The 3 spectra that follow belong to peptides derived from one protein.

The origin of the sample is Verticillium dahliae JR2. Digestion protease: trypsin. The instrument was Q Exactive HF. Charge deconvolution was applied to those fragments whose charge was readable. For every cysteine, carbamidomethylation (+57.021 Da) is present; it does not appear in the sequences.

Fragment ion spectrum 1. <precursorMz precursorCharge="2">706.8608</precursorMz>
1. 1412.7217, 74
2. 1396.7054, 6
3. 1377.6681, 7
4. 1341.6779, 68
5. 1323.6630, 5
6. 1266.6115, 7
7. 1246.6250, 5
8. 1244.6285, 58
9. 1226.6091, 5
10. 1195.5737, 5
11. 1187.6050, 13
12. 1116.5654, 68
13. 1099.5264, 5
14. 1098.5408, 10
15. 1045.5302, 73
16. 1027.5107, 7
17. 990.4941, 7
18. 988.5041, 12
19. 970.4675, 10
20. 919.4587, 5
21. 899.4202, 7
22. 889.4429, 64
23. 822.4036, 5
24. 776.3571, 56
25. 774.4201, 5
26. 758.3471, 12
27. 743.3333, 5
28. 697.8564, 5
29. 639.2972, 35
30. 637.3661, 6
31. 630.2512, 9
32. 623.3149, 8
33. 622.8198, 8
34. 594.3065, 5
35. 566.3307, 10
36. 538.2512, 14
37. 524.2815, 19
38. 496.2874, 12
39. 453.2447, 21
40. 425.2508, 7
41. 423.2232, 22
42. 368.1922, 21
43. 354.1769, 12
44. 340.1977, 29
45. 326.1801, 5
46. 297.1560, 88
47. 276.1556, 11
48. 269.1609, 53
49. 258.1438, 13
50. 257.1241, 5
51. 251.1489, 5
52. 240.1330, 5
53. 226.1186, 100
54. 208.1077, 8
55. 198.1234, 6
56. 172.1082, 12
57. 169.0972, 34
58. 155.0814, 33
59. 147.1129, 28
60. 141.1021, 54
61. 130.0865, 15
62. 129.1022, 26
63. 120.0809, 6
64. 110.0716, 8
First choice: APGAAGVIHTDFEK
Confidence: 99%
Could also be: none
Peaks accounted for:
- 226.12: b3
- 297.16: b4
- 1412.72: precursor
- 1045.53: y9
- 1341.68: y13
- 1116.57: y10
- 889.44: y7
- 1244.63: y12
- 776.36: y6
- 141.10: a2
- 269.16: a4
- 639.30: y5
- 169.10: b2
- 155.08: internal PG
- 340.20: a5
- 147.11: y1
- 129.10: y1-H2O
- 423.22: y3
- 368.19: b5
- 453.24: internal PGAAGV
- 524.28: b7
- 130.09: y1-NH3
- 538.25: y4
- 1187.61: y11
- 258.14: y2-H2O
- 496.29: a7
- 988.50: y8
- 354.18: internal PGAAG
- 758.35: y6-H2O
- 276.16: y2
- 208.11: b3-H2O
- 622.82: y12²⁺
- 110.07: immonium H
- 1027.51: y9-H2O
- 990.49: b11
- 1266.61: b13
- 198.12: a3
- 120.08: immonium F
- 637.37: b8
- 594.31: y11²⁺
- 1226.61: y12-H2O
- 774.42: b9
- 251.15: internal IH
- 257.12: internal GAAG
- 697.86: precursor-H2O²⁺
- 1323.66: y13-H2O

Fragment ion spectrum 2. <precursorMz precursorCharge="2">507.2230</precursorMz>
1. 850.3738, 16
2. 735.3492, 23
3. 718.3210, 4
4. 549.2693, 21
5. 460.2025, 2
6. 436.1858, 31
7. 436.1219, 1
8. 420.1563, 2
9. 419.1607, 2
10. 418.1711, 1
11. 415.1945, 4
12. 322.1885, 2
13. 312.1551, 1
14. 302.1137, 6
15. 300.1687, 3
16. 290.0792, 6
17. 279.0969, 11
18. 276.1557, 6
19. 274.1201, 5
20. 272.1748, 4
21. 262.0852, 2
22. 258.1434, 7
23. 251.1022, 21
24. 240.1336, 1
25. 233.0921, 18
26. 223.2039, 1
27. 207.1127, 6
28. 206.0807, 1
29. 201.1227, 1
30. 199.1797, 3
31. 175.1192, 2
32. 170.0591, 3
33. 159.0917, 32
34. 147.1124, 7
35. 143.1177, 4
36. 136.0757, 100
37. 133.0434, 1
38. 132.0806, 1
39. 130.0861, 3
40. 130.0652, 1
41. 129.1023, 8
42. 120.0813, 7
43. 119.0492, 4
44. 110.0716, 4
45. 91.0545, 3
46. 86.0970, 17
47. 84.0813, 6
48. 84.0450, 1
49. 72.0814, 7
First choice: YDWLCEK
Confidence: 99%
Could also be: none
Peaks accounted for:
- 136.08: immonium Y
- 159.09: immonium W
- 436.19: y3
- 735.35: y5
- 549.27: y4
- 251.10: a2
- 86.10: immonium L/I
- 850.37: y6
- 279.10: b2
- 129.10: y1-H2O
- 147.11: y1
- 258.14: y2-H2O
- 302.11: internal DW
- 276.16: y2
- 290.08: internal CE
- 84.08: immonium K-NH3
- 274.12: internal LC
- 272.17: internal WL-CO
- 718.32: y5-NH3
- 415.19: internal DWL
- 130.09: y1-NH3
- 300.17: internal WL
- 460.20: internal WLC
- 262.09: internal CE-CO
- 419.16: y3-NH3
- 133.04: immonium C(cam)
- 418.17: y3-H2O
- 84.05: immonium E-H2O

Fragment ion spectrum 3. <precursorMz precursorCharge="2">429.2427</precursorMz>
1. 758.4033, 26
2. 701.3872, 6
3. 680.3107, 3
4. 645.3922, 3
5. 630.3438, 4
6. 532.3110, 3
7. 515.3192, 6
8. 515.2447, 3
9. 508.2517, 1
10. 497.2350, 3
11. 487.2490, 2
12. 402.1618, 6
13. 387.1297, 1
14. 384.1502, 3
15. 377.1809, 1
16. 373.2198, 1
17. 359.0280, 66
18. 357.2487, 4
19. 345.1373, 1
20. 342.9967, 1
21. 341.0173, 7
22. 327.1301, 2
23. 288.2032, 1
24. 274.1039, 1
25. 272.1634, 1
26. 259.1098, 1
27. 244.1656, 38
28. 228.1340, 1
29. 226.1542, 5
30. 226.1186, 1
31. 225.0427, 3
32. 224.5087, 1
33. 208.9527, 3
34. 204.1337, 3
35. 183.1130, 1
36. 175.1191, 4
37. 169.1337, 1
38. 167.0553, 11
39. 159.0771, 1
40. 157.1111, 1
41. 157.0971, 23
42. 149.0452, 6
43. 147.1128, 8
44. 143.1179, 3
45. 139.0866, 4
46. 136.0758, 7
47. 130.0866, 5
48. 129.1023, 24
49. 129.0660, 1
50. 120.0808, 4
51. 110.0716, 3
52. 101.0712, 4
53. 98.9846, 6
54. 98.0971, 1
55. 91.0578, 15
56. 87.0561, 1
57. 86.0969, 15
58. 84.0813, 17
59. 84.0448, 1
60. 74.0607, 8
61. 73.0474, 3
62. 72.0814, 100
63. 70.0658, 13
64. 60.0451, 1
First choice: VGADSALPK
Confidence: 90%
Could also be: none
Peaks accounted for:
- 72.08: immonium V
- 244.17: y2
- 758.40: y8
- 129.10: a2
- 157.10: b2
- 84.08: immonium K-NH3
- 86.10: immonium L/I
- 70.07: immonium P
- 147.11: y1
- 701.39: y7
- 515.32: y5
- 130.09: y1-NH3
- 226.15: y2-H2O
- 139.09: b2-H2O
- 630.34: y6
- 101.07: internal GA-CO
- 357.25: y3
- 345.14: internal ADSA
- 228.13: b3
- 129.07: internal GA
- 274.10: internal ADS
- 60.05: immonium S
- 159.08: internal SA

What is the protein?
Obg-like ATPase 1 (BJF96_g7614, A0A2J8BWH0).

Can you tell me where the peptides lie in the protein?
YDWLCEK (70-76), VGADSALPK (288-296), APGAAGVIHTDFEK (329-342).

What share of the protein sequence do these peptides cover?
They cover 30 of 394 residues (8%).